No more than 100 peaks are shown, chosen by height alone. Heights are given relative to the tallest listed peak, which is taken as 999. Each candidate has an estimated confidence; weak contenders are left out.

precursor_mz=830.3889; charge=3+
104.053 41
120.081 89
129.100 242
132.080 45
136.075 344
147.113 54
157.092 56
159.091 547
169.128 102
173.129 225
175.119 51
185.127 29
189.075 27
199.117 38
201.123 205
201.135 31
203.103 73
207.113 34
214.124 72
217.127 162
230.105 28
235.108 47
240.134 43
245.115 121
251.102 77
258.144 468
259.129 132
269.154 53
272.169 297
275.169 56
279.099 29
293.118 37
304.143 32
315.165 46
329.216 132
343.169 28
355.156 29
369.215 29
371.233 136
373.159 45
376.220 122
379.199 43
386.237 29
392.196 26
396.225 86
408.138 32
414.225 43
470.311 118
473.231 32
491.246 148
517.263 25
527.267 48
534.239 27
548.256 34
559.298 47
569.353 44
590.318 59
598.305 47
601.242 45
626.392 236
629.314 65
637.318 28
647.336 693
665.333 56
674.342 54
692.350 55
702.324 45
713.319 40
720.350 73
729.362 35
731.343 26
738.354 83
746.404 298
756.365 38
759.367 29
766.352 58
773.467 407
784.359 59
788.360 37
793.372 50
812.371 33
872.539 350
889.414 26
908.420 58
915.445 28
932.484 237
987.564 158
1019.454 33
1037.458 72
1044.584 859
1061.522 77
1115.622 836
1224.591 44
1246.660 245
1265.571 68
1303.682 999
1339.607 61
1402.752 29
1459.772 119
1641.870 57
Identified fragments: 147.113 is y1 +K; 275.169 is y2 +Q; 376.220 is y3 +T; 491.246 is y4 +D; 590.318 is y5 +V; 647.336 is y6 +G; 746.404 is y7 +V; 932.484 is y8 +W; 1061.522 is y9 +E; 1224.591 is y10 +Y; 1339.607 is y11 +D; 392.196 is b3 +IMF; 665.333 is b6 +SSV; 908.420 is b8 +QD; 1037.458 is b9 +E; 1265.571 is b11 +ID; 258.144 is y2-NH3; 473.231 is y4-H2O; 315.165 is y6-H2O^2+; 915.445 is y8-NH3; 548.256 is b5-H2O; 1019.454 is b9-H2O; 408.138 is internal DYE; 104.053 is Imm-M; 120.081 is Imm-F; 136.075 is Imm-Y; 159.091 is Imm-W
Possible peptides:
1. IMFSSVQDEIDYEWVGVDTQK | very high
Modified residues: none
Monoisotopic mass: 2488.1468 Da
Matched intensity: 31%
Bonds covered: 15 of 20
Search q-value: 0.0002
Termini: one end was not made by the enzyme
Residues the ladder does not order: I1-F3, S4-V6, Q7-D8

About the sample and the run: Peptides were produced with trypsin as the protease.